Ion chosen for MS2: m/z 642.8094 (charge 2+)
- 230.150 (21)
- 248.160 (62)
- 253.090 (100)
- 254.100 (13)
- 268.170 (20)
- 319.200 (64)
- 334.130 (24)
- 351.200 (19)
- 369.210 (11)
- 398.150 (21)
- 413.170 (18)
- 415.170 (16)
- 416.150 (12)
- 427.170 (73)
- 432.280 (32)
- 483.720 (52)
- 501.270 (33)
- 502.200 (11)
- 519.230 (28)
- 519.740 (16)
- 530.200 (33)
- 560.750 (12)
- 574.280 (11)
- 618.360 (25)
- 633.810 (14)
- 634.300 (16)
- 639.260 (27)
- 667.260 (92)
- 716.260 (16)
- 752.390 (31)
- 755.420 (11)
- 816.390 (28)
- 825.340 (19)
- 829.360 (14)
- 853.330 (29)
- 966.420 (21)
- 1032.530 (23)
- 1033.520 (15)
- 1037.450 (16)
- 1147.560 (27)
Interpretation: HDYNHWLATK, near certain
Formula: C59H81N17O16; Explained intensity: 80%; Protein: Carbamoyl-phosphate synthase [ammonia], mitochondrial (Cps1, P07756); Protein's organism: Rattus norvegicus; Specificity: one end was not made by the enzyme; Residues whose order the peaks leave open: T9-K10
Peak assignments:
253.090  b2
667.260  b5
427.170  b6 2+
319.200  y3
248.160  y2
483.720  b7 2+
530.200  b4
432.280  y4
853.330  b6
519.230  b8 2+
639.260  a5
1147.560  y9
618.360  y5
334.130  b5 2+
1032.530  y8
230.150  y2-H2O
398.150  b3-H2O
966.420  b7
825.340  a6
634.300  prec-NH3 2+
415.170  internal YNH
1037.450  b8
633.810  prec-H2O 2+
416.150  b3
560.750  b9-H2O 2+
574.280  y9 2+
369.210  y6-H2O 2+
502.200  a4
755.420  y6

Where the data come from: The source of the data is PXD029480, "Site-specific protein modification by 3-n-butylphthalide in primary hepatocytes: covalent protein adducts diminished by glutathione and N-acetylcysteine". The biological material was derived from Rattus norvegicus. Primary rat hepatocyte proteins digested and analysed by LC-MS/MS on a Q Exactive HF-X to identify 3-OH-NBP-modified Cys, Lys and Ser sites. Digestion enzyme: trypsin. MS/MS acquired on Q Exactive HF-X.